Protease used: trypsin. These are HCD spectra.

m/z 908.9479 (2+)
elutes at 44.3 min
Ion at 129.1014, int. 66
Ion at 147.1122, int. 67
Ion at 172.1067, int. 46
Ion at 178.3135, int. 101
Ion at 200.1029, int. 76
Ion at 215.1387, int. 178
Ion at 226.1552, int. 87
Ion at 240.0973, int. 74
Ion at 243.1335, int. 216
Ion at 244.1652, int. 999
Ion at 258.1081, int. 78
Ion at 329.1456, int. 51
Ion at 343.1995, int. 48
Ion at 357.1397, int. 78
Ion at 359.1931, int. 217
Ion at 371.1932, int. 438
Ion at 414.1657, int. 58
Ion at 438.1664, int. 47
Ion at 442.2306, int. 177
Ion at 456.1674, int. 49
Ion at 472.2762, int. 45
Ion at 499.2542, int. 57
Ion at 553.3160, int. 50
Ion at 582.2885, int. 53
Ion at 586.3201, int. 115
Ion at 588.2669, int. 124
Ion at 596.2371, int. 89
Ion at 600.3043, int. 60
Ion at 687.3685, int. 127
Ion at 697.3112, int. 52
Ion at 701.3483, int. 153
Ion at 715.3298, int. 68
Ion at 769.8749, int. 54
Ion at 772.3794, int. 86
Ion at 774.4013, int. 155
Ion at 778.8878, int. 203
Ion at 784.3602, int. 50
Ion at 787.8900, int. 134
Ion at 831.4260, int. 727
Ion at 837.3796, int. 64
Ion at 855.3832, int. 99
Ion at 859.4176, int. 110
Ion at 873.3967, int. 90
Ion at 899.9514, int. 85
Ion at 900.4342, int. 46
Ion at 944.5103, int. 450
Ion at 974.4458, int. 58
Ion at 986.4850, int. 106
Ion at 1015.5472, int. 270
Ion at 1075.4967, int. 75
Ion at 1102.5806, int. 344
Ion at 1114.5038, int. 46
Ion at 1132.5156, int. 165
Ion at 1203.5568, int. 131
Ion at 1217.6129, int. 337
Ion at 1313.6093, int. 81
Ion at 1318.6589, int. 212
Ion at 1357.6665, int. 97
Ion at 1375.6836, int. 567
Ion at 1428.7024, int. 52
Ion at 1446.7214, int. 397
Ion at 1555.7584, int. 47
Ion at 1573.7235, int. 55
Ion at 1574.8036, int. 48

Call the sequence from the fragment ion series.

A neutral mass of 1815.881 Da follows from the precursor at m/z 908.9479 with charge 2+.

The y ions, taken from the C-terminus, build up from water plus a proton (19.018):
y1 147.1122: +128.0944 = K
y2 244.1652: +97.0530 = P
y3 359.1931: +115.0279 = D
y4 472.2762: +113.0831 = L/I
y5 586.3201: +114.0439 = N
y6 687.3685: +101.0484 = T
y7 774.4013: +87.0328 = S
y8 831.4260: +57.0247 = G
y9 944.5103: +113.0843 = L/I
y10 1015.5472: +71.0369 = A
y11 1102.5806: +87.0334 = S
y12 1217.6129: +115.0323 = D
y13 1318.6589: +101.0460 = T
y14 1375.6836: +57.0247 = G
y15 1446.7214: +71.0378 = A
Between the last y ion and the whole peptide (MH+): 370.17 = a gap that this step does not resolve

Reading from the N-terminal end, the b series starts at a proton (1.007):
b2 243.1335: +242.1262 = perhaps E + L/I, or K + N (order unknown)
b3 371.1932: +128.0597 = Q
b4 442.2306: +71.0374 = A
b5 499.2542: +57.0236 = G
b6 600.3043: +101.0501 = T
b7 715.3298: +115.0255 = D
b9 873.3967: +158.0669 = perhaps A + S, or G + T (order unknown)
b10 986.4850: +113.0883 = L/I
b(n) 1573.7235: +587.2385 = a gap that this step does not resolve
Remainder from the last b ion to MH+ minus water: 225.15 = perhaps K + P (order unknown)

Combined: <gap 242.1262>QAGTDSALGSTNLDPK. These steps give only the mass of each gap. Each L may be isoleucine.

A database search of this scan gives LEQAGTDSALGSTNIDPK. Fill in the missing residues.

242.1262 = LE (calculated 242.127)
Whole peptide: calculated 1815.885 Da, measured 1815.881.

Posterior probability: 0.99
Annotation: 129.1014 y1-H2O, 147.1122 y1, 200.1029 int QA, 215.1387 a2, 226.1552 y2-H2O, 240.0973 int EQ-H2O, 243.1335 b2, 244.1652 y2, 258.1081 int EQ, 329.1456 int EQA, 343.1995 a3, 359.1931 y3, 371.1932 b3, 442.2306 b4, 472.2762 y4, 499.2542 b5, 582.2885 b6-H2O, 586.3201 y5, 600.3043 b6, 687.3685 y6, 697.3112 b7-H2O, 715.3298 b7, 774.4013 y7, 778.8878 y16-H2O^2, 784.3602 b8-H2O, 787.8900 y16^2, 831.4260 y8, 855.3832 b9-H2O, 873.3967 b9, 899.9514 parent-H2O^2, 900.4342 parent-NH3^2, 944.5103 y9, 986.4850 b10, 1015.5472 y10, 1102.5806 y11, 1217.6129 y12, 1318.6589 y13, 1357.6665 y14-H2O, 1375.6836 y14, 1428.7024 y15-H2O, 1446.7214 y15, 1573.7235 b16